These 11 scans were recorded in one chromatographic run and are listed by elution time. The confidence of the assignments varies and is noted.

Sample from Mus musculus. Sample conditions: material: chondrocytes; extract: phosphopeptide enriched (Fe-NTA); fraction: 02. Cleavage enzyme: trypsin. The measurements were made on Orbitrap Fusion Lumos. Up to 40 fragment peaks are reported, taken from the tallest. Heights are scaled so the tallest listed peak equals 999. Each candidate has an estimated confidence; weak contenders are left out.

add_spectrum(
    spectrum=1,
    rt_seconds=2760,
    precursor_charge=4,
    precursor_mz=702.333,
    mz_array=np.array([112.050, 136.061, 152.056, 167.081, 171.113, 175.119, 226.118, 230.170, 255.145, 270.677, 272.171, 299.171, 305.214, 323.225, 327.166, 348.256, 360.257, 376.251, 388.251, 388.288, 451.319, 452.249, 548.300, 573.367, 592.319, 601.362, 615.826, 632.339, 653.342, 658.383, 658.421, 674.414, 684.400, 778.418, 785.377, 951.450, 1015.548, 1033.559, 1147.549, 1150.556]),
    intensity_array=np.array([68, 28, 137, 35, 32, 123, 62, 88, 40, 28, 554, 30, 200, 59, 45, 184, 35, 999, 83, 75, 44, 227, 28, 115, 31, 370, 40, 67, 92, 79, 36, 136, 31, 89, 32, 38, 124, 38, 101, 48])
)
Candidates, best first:
* [TMTpro]-M[Oxidation]PTQSDEEK[TMTpro]SPS[Phospho]PTAEDPR - 55%
* [TMTpro]-M[Oxidation]PTQSDEEK[TMTpro]S[Phospho]PSPTAEDPR - 30%
The peaks do not settle the modification site.
Identified fragments, assuming the first:
175.119  y1
255.145  y2-NH3
272.171  y2
305.214  whole tag
327.166  int. PTQ
452.249  b1
632.339  b3-H2O
785.377  y7
951.450  y9-H3PO4

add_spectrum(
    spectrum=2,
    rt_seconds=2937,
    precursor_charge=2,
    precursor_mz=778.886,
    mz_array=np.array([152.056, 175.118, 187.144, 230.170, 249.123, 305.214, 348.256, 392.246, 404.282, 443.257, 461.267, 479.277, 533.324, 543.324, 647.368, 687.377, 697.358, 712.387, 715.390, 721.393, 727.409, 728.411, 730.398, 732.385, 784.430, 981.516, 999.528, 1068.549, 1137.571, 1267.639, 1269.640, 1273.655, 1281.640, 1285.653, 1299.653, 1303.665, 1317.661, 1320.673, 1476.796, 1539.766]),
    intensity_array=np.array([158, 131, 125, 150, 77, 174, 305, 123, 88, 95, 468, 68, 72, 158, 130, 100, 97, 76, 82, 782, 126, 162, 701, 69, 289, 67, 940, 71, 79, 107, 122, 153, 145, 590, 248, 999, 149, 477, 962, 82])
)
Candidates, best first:
* [TMTpro]-SSPSS[Phospho]PSPTLGR - 65%
* [TMTpro]-SSPS[Phospho]SPSPTLGR - 20%
The peaks do not settle the modification site.
Source protein: Transmembrane protein 245 (Tmem245, B1AZA5); Protein's organism: Mus musculus
Identified fragments, assuming the first:
175.118  y1
305.214  whole tag
392.246  b1
461.267  b2-H2O
479.277  b2
543.324  y5
727.409  y7
732.385  b5-H3PO4

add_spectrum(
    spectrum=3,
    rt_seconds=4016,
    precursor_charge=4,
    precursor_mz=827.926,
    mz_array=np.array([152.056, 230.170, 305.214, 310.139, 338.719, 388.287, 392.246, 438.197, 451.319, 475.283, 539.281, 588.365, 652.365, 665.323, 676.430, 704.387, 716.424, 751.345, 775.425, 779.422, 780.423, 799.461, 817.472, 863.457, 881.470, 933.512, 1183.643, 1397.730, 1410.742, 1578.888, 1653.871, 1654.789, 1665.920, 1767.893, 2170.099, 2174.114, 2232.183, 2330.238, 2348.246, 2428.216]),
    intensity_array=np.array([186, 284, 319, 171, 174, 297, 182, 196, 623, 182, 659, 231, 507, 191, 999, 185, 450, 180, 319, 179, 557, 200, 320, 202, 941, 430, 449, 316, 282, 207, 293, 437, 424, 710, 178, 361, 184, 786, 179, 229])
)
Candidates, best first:
* [TMTpro]-SM[Oxidation]LQTPPDQNLSGSK[TMTpro]S[Phospho]PC[Carbamidomethyl]PQK[TMTpro] - 85%
* [TMTpro]-SM[Oxidation]LQTPPDQNLSGS[Phospho]K[TMTpro]SPC[Carbamidomethyl]PQK[TMTpro] - 10%
The peaks do not settle the modification site.
Monoisotopic mass: 3307.6764 Da; Bond coverage: 8 of 20; Source protein: Serine/arginine repetitive matrix protein 2 (Srrm2, Q8BTI8); Protein's organism: Mus musculus
Identified fragments, assuming the first:
305.214  whole tag
310.139  int. PPD
338.719  y3++
392.246  b1
438.197  int. PPDQ
451.319  y1
475.283  b2-CH4SO
539.281  b2
588.365  b3-CH4SO
652.365  b3
665.323  int. PPDQNL
676.430  y3
716.424  b4-CH4SO
780.423  b4
817.472  b5-CH4SO
863.457  b5-H2O
881.470  b5
933.512  y5
1578.888  y9-H3PO4
1665.920  y10-H3PO4
2330.238  y16-H3PO4
2428.216  y16

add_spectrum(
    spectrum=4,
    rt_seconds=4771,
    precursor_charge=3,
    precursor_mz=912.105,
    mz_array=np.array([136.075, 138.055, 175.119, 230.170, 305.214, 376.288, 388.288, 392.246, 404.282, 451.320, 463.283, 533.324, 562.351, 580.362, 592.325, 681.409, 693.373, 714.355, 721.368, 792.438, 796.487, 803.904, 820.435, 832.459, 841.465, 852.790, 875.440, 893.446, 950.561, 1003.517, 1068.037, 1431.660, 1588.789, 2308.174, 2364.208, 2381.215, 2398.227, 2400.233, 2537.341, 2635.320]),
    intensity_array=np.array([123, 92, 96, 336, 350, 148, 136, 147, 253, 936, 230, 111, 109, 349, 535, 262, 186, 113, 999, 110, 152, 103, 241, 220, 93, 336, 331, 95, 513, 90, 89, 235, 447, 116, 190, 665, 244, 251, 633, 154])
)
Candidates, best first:
* [TMTpro]-VEGSES[Phospho]PYVDRT[Phospho]PGPTFK[TMTpro] - 60%
* [TMTpro]-VEGS[Phospho]ESPYVDRT[Phospho]PGPTFK[TMTpro] - 25%
The peaks do not settle the modification site.
Source protein: Splicing factor ESS-2 homolog (Ess2, O70279); Protein's organism: Mus musculus
Identified fragments, assuming the first:
136.075  Y immonium
305.214  whole tag
376.288  a1
404.282  b1
451.320  y1
533.324  b2
562.351  a3
796.487  y4
832.459  y12-H3PO4++
875.440  b6-H3PO4
950.561  y6

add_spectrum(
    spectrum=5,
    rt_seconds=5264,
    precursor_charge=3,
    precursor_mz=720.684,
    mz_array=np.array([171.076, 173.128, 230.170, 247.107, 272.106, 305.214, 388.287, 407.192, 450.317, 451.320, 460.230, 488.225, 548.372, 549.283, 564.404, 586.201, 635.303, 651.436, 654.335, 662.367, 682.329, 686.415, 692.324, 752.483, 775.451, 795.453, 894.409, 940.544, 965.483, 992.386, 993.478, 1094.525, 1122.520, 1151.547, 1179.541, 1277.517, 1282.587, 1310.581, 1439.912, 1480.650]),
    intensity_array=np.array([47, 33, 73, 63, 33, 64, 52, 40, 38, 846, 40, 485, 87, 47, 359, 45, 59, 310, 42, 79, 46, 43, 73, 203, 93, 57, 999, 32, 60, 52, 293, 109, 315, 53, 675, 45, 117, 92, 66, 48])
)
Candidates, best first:
* [Acetyl]-S[Phospho]YGRPPPDVEGMTSLK[TMTpro] - 99%
Monoisotopic mass: 2159.0295 Da; Bond coverage: 8 of 15; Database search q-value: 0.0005; Source protein: Serine/arginine-rich splicing factor 2 (Srsf2, Q62093); Protein's organism: Mus musculus
Identified fragments:
305.214  whole tag
407.192  int. PPPD
451.320  y1
488.225  b4-H3PO4
564.404  y2
586.201  b4
635.303  int. PPPDVE
651.436  y3
682.329  b6-H3PO4
752.483  y4
894.409  b8-H3PO4
940.544  y6
992.386  b8
993.478  b9-H3PO4
1122.520  b10-H3PO4
1179.541  b11-H3PO4
1277.517  b11
1310.581  b12-H3PO4

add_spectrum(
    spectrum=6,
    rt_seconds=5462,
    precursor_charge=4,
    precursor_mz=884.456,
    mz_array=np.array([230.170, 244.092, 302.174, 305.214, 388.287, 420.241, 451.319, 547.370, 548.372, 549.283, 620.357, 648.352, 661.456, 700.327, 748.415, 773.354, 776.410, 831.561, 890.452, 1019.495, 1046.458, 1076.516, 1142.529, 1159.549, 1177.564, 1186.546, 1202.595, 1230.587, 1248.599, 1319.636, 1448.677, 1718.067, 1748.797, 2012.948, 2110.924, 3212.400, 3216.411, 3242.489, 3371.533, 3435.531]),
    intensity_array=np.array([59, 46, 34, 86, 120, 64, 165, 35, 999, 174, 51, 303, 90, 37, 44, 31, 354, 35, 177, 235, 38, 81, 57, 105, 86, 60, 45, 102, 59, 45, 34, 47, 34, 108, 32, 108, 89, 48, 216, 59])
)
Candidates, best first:
* [TMTpro]-DEVQNEGTAAESDS[Phospho]PLK[TMTpro]EDGLLPK[TMTpro] - 75%
* [TMTpro]-DEVQNEGTAAES[Phospho]DSPLK[TMTpro]EDGLLPK[TMTpro] - 25%
The peaks do not settle the modification site.
Source protein: Cell cycle and apoptosis regulator protein 2 (Ccar2, Q8VDP4); Protein's organism: Mus musculus
Identified fragments, assuming the first:
244.092  int. NE
305.214  whole tag
420.241  b1
451.319  y1
548.372  y2
549.283  b2
620.357  a3
648.352  b3
661.456  y3
748.415  a4
776.410  b4
831.561  y5
890.452  b5
1019.495  b6
1076.516  b7
1159.549  b8-H2O
1177.564  b8
1230.587  b17++
1248.599  b9
1319.636  b10
1448.677  b11
1718.067  y10

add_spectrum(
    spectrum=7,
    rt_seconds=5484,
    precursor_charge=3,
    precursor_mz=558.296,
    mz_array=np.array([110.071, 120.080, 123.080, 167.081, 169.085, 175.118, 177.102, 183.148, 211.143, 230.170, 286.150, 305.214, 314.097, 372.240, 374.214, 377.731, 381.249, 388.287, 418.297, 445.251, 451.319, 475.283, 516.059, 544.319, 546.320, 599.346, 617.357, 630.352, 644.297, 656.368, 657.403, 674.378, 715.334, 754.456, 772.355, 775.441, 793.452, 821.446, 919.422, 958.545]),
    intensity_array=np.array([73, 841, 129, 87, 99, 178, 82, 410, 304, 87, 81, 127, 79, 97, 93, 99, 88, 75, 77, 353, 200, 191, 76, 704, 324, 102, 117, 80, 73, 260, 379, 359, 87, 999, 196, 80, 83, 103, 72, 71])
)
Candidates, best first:
* [TMTpro]-TS[Phospho]AAGFPLVAAQR - 60%
* [TMTpro]-T[Phospho]SAAGFPLVAAQR - 35%
The peaks do not settle the modification site.
Source protein: Zinc finger CCCH-type antiviral protein 1 (Zc3hav1, Q3UPF5); Protein's organism: Mus musculus
Identified fragments, assuming the first:
120.080  F immonium
175.118  y1
183.148  int. PL-CO
211.143  int. PL
286.150  y2-NH3
305.214  whole tag
374.214  y3
377.731  y7++
381.249  int. PLVA
445.251  y4
475.283  b2-H3PO4
544.319  y5
546.320  b3-H3PO4
617.357  b4-H3PO4
644.297  b3
657.403  y6
674.378  b5-H3PO4
715.334  b4
754.456  y7
772.355  b5
821.446  b6-H3PO4
919.422  b6
958.545  y9

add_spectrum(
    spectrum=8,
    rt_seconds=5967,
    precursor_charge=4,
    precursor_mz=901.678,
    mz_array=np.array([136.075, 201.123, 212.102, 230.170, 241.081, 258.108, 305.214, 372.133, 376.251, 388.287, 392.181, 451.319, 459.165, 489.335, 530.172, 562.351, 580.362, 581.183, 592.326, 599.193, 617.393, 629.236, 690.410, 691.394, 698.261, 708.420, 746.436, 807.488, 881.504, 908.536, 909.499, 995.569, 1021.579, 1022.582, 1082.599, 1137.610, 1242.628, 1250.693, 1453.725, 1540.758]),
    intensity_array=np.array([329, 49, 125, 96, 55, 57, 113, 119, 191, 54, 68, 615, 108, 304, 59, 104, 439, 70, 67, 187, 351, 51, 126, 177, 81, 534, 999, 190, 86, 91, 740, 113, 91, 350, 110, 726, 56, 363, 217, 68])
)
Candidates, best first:
* [TMTpro]-AIQEYIDLSSDTEDVS[Phospho]PNC[Carbamidomethyl]SSTVQEK[TMTpro] - 40%
* [TMTpro]-AIQEYIDLSS[Phospho]DTEDVSPNC[Carbamidomethyl]SSTVQEK[TMTpro] - 30%
* [TMTpro]-AIQEYIDLSSDT[Phospho]EDVSPNC[Carbamidomethyl]SSTVQEK[TMTpro] - 15%
* [TMTpro]-AIQEYIDLS[Phospho]SDTEDVSPNC[Carbamidomethyl]SSTVQEK[TMTpro] - 10%
The peaks do not settle the modification site.
Source protein: SWI/SNF-related matrix-associated actin-dependent regulator of chromatin subfamily A containing DEAD/H box 1 (Smarcad1, Q04692); Protein's organism: Mus musculus
Identified fragments, assuming the first:
136.075  Y immonium
201.123  int. LS
212.102  int. PN
258.108  int. QE
305.214  whole tag
372.133  int. PNC[Carbamidomethyl]
376.251  b1
392.181  int. YID
451.319  y1
459.165  int. PNC[Carbamidomethyl]S
489.335  b2
562.351  y2-H2O
580.362  y2
617.393  b3
690.410  y3-H2O
691.394  y3-NH3
708.420  y3
746.436  b4
807.488  y4
881.504  a5
908.536  y5
909.499  b5
995.569  y6
1022.582  b6
1082.599  y7
1137.610  b7
1242.628  y8
1250.693  b8
1453.725  y10

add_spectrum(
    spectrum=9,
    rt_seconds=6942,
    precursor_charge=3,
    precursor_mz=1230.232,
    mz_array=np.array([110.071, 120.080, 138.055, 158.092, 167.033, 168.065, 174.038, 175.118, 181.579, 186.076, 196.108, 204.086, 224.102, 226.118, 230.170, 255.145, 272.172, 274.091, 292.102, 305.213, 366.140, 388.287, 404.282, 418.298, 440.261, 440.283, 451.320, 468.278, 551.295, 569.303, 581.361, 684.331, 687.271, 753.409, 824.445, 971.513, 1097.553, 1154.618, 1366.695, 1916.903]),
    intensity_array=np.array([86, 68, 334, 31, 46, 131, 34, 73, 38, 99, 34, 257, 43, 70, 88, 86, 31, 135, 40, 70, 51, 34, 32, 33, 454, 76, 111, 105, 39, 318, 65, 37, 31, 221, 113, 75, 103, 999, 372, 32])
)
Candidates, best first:
* [TMTpro]-YLGDAFGS[Phospho]PQTDHGFETDPDPFLLDEPAPR - 80%
* [TMTpro]-YLGDAFGSPQTDHGFET[Phospho]DPDPFLLDEPAPR - 5%
The peaks do not settle the modification site.
Source protein: Zinc finger protein 395 (Zfp395, E9Q5N9); Protein's organism: Mus musculus
Identified fragments, assuming the first:
110.071  H immonium
120.080  F immonium
158.092  y1-NH3
175.118  y1
226.118  int. PQ
255.145  y2-NH3
272.172  y2
305.213  whole tag
440.261  y4
440.283  a1
468.278  b1
551.295  y5-H2O
569.303  y5
581.361  b2
684.331  y6
753.409  b4
824.445  b5
971.513  b6
1097.553  b8-H3PO4
1154.618  y10
1366.695  y12

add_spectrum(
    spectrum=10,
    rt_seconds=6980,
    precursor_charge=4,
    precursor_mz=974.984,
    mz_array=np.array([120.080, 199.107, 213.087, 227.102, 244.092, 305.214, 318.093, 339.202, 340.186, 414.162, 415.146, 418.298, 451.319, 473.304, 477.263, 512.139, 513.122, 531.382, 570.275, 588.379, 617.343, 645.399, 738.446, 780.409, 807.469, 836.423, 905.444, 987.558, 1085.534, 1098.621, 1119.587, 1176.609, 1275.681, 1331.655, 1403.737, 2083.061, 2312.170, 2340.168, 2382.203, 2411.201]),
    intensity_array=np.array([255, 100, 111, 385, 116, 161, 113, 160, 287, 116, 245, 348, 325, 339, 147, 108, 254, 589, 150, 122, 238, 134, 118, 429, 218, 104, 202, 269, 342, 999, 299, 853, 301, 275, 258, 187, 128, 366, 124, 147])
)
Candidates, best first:
* [TMTpro]-VS[Phospho]PPAS[Phospho]PTLDVELGAGEAPLQGAVGPELPLGGSHGR - 90%
Monoisotopic mass: 3895.9083 Da; Bond coverage: 7 of 35; Source protein: E3 ubiquitin-protein ligase SH3RF1 (Sh3rf1, Q69ZI1); Protein's organism: Mus musculus
Identified fragments:
305.214  whole tag
339.202  int. PLQ
340.186  int. PEL
473.304  b2-H3PO4
570.275  y6
738.446  b5-H3PO4
780.409  y8
836.423  b5
905.444  b6-H3PO4
1119.587  y11
1176.609  y12
1275.681  y13
1331.655  b10-H3PO4
1403.737  y15

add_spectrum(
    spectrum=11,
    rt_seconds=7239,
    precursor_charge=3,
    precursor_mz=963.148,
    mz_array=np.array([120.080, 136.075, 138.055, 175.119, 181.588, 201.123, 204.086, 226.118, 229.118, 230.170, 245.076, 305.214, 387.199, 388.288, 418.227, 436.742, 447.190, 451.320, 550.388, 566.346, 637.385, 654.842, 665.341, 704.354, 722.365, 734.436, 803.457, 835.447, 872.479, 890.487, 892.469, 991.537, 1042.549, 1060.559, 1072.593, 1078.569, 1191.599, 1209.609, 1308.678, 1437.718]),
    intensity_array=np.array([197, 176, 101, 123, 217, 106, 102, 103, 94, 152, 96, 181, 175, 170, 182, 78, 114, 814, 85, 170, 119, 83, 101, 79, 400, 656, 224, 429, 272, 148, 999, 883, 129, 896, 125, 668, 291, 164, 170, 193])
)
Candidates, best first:
* [TMTpro]-SESGGLGVSMVEYVLSSS[Phospho]PADK[TMTpro] - 95%
Monoisotopic mass: 2886.4219 Da; Bond coverage: 13 of 21; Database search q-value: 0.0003; Source protein: Pumilio homolog 2 (Pum2, Q80U58); Protein's organism: Mus musculus
Identified fragments:
136.075  Y immonium
201.123  int. LS
229.118  int. VE
305.214  whole tag
447.190  int. SMVE
451.320  y1
566.346  y2
637.385  y3
665.341  b4
704.354  b5-H2O
722.365  b5
734.436  y4
803.457  y5-H3PO4
835.447  b6
890.487  y6-H3PO4
892.469  b7
991.537  b8
1060.559  b9-H2O
1078.569  b9
1191.599  b10-H2O
1209.609  b10
1308.678  b11
1437.718  b12